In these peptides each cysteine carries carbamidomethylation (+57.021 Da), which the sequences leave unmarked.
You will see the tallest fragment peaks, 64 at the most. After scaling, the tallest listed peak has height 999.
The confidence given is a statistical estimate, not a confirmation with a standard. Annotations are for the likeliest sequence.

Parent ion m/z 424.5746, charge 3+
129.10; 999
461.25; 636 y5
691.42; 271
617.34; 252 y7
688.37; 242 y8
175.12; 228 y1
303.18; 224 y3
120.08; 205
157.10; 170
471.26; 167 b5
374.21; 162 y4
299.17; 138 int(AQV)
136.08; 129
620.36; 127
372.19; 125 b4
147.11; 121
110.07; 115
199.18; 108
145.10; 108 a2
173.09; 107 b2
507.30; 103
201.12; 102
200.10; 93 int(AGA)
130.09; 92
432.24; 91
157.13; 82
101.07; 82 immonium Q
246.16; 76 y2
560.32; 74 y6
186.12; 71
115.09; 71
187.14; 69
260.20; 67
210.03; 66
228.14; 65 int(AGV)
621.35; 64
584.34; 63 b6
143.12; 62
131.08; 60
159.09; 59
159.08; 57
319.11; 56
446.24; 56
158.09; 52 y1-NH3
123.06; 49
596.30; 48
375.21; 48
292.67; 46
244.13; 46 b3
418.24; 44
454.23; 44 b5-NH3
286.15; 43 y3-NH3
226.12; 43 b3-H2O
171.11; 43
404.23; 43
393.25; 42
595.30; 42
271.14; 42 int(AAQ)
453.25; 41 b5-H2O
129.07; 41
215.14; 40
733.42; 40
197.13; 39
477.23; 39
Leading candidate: TAAQVLAGVSAGAR (0.99)
PTMs: none; Molecular formula: C53H94N18O18; Calculated monoisotopic mass: 1270.6993 Da; Precursor error: +2.1 ppm; Matched intensity: 44%; Cleavages seen: 12 of 13; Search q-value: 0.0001; From protein: Eukaryotic translation initiation factor 3 subunit H (TGGT1_251500, S7UZZ8); Residues: 230-243; Protein's organism: Toxoplasma gondii; Observed mass: 1270.702 Da; Residues whose order the peaks leave open: T1-A2

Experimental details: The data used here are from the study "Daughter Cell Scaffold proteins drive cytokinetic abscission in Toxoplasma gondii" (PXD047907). The sample under study is from Toxoplasma gondii GT1. Experimental condition: material: tachyzoites. The digestion used trypsin. Data acquired on Q Exactive.